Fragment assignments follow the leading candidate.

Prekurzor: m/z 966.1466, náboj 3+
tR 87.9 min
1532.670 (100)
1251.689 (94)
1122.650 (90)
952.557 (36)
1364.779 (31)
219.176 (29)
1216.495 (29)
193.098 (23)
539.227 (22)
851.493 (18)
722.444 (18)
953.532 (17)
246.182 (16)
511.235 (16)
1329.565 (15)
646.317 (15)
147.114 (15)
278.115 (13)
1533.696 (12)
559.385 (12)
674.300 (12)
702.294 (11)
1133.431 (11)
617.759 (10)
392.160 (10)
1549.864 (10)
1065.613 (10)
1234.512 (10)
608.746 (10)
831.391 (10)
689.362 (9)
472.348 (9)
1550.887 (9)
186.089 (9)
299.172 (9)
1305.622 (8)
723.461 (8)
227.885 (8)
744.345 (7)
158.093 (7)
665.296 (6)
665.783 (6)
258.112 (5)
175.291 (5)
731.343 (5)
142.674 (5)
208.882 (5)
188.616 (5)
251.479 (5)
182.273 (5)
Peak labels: 147.114 [y1], 158.093 [internal NA-28], 186.089 [internal NA], 193.098 [a1], 246.182 [y2], 278.115 [b2], 299.172 [internal INA], 392.160 [b4], 472.348 [y4], 511.235 [a5], 539.227 [b5], 559.385 [y5], 674.300 [a6], 702.294 [b6], 722.444 [y6], 851.493 [y7], 1065.613 [y9], 1122.650 [y10], 1216.495 [b11-18], 1234.512 [b11], 1251.689 [y11], 1329.565 [b12-18], 1364.779 [y12], 1532.670 [b14], 1549.864 [y14]
Peptide call: [+57.0215]-YGGGFYSTQDTINAIEGLTEYSLLVK
Assignment confidence: 65%
Other contenders: none of these (confidence 35%)

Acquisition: Derived from Homo sapiens. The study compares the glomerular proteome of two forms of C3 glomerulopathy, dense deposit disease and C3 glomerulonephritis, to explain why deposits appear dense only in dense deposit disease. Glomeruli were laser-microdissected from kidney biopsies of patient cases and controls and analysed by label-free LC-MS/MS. Recorded for this sample: material: laser-microdissected glomeruli (FFPE kidney biopsy); clinical group: dense deposit disease. The proteins underwent trypsin digestion.